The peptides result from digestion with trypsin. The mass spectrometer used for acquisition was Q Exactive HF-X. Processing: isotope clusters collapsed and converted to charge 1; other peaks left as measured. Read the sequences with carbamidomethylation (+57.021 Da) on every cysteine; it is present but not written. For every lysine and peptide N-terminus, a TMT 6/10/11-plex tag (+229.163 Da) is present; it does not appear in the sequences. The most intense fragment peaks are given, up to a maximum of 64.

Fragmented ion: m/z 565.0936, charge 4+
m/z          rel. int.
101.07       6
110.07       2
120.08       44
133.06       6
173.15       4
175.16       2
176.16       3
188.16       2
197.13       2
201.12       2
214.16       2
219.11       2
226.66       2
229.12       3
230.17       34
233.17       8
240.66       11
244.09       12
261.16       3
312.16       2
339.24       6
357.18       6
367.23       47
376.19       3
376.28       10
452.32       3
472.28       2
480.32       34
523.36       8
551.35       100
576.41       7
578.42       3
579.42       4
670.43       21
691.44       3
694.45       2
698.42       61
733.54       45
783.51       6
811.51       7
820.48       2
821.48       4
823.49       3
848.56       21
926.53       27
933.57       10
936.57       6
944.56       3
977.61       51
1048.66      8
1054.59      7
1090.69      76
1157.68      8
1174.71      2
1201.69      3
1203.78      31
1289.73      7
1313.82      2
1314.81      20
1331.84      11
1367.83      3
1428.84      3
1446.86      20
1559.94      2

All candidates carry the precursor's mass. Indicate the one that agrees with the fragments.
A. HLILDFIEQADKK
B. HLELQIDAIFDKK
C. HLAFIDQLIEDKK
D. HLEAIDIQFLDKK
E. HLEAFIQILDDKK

C = HLAFIDQLIEDKK. Matched fragment ions of the b and y series: 6 for A, 6 for B, 17 for C, 6 for D and 6 for E.

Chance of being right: 99%
Fragment matches: 376.28 is y1, 733.54 is y2, 848.56 is y3, 977.61 is y4, 1090.69 is y5, 1203.78 is y6, 1331.84 is y7, 1446.86 is y8, 1559.94 is y9, 367.23 is b1, 480.32 is b2, 240.66 is b2++, 551.35 is b3, 698.42 is b4, 811.51 is b5, 926.53 is b6, 1054.59 is b7, 1313.82 is y7-H2O, 1314.81 is y7-NH3, 1428.84 is y8-H2O, 339.24 is a1, 452.32 is a2, 523.36 is a3, 670.43 is a4, 783.51 is a5, 201.12 is int ID-CO, 219.11 is int AF, 229.12 is int ID, 233.17 is int FI-CO, 244.09 is int DQ, 261.16 is int FI, 357.18 is int IDQ, 376.19 is int FID, 101.07 is imm(Q), 110.07 is imm(H), 120.08 is imm(F), 230.17 is tag ion